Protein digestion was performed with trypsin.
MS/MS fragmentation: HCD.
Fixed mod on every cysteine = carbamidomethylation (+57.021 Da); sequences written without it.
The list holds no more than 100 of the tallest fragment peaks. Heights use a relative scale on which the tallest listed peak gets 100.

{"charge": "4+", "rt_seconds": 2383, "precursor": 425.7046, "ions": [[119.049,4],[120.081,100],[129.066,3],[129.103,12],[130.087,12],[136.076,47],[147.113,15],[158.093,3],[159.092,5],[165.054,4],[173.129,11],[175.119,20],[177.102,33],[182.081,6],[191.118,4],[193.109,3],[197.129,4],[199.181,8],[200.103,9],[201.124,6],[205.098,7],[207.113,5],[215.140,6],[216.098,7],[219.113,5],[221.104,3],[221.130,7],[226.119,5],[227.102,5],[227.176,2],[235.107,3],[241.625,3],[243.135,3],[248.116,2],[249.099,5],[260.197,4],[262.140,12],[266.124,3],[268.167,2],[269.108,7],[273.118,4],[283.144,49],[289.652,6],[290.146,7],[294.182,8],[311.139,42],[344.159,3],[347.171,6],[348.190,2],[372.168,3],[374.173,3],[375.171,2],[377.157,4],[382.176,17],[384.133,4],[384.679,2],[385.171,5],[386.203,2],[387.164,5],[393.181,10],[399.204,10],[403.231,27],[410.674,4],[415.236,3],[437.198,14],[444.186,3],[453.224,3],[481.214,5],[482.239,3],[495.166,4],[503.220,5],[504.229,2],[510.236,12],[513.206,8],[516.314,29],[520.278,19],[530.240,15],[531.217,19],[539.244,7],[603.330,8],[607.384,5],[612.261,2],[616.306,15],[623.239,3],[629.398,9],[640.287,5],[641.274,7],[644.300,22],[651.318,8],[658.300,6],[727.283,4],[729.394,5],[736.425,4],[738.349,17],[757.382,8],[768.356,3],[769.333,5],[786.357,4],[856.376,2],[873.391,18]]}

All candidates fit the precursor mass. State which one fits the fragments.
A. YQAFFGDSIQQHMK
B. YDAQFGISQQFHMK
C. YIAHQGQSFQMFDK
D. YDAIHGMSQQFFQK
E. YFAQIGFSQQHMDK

Choose E, YFAQIGFSQQHMDK. Looking at matched b and y ions, we get 3 for A, 2 for B, 3 for C, 1 for D and 12 for E.

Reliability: 99%
Annotation: 147.113 y1; 262.140 y2; 393.181 y3; 530.240 y4; 658.300 y5; 786.357 y6; 873.391 y7; 437.198 y7++; 539.244 y9++; 311.139 b2; 382.176 b3; 510.236 b4; 129.103 y1-H2O; 130.087 y1-NH3; 375.171 y3-H2O; 640.287 y5-H2O; 641.274 y5-NH3; 769.333 y6-NH3; 384.679 y6-H2O++; 385.171 y6-NH3++; 283.144 a2; 482.239 a4; 177.102 internal GF-CO; 191.118 internal FA-CO; 200.103 internal AQ; 205.098 internal GF; 207.113 internal FS-CO; 216.098 internal SQ; 219.113 internal FA; 235.107 internal FS; 266.124 internal QH; 269.108 internal HM; 344.159 internal SQQ; 347.171 internal FAQ; 384.133 internal HMD; 481.214 internal SQQH; 120.081 imm(F); 136.076 imm(Y)
Probable co-eluting peptide: RDDGSLLIIDR (3+), giving 175.119 y1; 290.146 y2; 387.164 b3; 403.231 y3; 444.186 b4; 516.314 y4; 531.217 b5; 629.398 y5; 644.300 b6; 757.382 b7